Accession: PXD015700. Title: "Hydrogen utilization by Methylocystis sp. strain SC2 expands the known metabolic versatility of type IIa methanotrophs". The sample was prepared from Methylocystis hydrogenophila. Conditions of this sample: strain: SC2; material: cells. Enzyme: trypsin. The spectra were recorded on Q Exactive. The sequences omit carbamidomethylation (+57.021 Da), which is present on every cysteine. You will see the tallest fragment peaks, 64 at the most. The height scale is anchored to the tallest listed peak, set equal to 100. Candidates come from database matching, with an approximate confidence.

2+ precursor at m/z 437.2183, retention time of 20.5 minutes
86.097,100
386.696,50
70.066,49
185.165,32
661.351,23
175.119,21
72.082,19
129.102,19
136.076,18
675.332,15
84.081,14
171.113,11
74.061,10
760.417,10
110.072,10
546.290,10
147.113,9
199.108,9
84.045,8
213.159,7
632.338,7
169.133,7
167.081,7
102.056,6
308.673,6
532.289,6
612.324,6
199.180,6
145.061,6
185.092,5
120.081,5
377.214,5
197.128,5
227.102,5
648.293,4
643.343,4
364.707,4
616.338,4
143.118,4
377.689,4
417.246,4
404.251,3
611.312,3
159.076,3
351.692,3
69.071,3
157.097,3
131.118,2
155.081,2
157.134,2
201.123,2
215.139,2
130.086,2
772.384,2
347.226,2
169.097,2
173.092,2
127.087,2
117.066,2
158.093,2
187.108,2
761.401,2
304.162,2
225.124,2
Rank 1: TPEELER (99%)
Formula: C36H60N10O15; Precursor mass error: -2.2 ppm; Share of listed intensity explained: 51%; Bond coverage: 6 of 6; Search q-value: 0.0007; Residues the ladder does not order: none
Fragment assignments: 175.12 [y1], 304.16 [y2], 417.25 [y3], 546.29 [y4], 675.33 [y5], 772.38 [y6], 386.70 [y6++], 199.11 [b2], 158.09 [y1-NH3], 377.69 [y6-H2O++], 74.06 [a1], 171.11 [a2], 227.10 [int. PE], 70.07 [Imm-P], 84.05 [Imm-E-H2O], 86.10 [Imm-L/I], 102.06 [Imm-E]